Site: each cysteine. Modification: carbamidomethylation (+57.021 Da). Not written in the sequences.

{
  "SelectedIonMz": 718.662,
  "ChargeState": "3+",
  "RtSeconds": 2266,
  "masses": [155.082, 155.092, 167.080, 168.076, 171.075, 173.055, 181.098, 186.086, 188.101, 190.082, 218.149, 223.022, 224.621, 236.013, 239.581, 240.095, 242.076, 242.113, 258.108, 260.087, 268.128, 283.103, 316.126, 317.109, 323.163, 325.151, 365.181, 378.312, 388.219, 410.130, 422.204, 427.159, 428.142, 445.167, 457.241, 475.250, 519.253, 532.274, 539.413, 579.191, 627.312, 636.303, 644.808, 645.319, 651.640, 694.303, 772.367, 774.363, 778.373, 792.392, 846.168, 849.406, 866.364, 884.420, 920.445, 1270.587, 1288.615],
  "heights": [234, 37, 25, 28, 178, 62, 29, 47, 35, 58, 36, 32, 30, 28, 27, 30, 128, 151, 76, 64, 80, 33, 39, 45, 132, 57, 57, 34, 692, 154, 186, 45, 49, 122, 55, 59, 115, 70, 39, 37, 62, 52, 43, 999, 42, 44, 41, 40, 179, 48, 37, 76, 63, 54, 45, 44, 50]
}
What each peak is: y2 (218.15), y4 (388.22), y5 (475.25), y6 (532.27), y7 (645.32), y7^2 (323.16), y8 (792.39), y9 (849.41), y10 (920.45), y14 (1288.62), y14^2 (644.81), y17^2 (778.37), b3 (260.09), b4 (317.11), b5 (445.17), b10 (866.36), y5-18 (457.24), y7-18 (627.31), y14-17^2 (636.30), b3-18 (242.08), b5-18 (427.16), b5-17 (428.14), internal PG (155.08), internal P[Oxidation]G (171.08), internal DG (173.06), internal GQ (186.09), internal P[Oxidation]GS-18 (240.10), internal P[Oxidation]GA (242.11), internal P[Oxidation]GS (258.11), internal GPP[Oxidation] (268.13), internal GPP[Oxidation]G (325.15), internal PGPP[Oxidation] (365.18), internal PGPP[Oxidation]G (422.20), internal PGPP[Oxidation]GP (519.25)
Top candidate: GSDGQPGPP[Oxidation]GPP[Oxidation]GTAGFP[Oxidation]GSP[Oxidation]GAK
Reliability: possible
Close rivals: none
Observed mass: 2152.964 Da

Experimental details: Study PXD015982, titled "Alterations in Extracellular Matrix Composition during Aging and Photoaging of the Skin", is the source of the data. Sample species: Homo sapiens. Sample details: material: skin, forearm (sun-exposed); extract: insoluble ECM fraction (CNBr digest). Peptides were generated by digestion with trypsin. Fragmentation by HCD; spectra measured on LTQ Orbitrap Velos.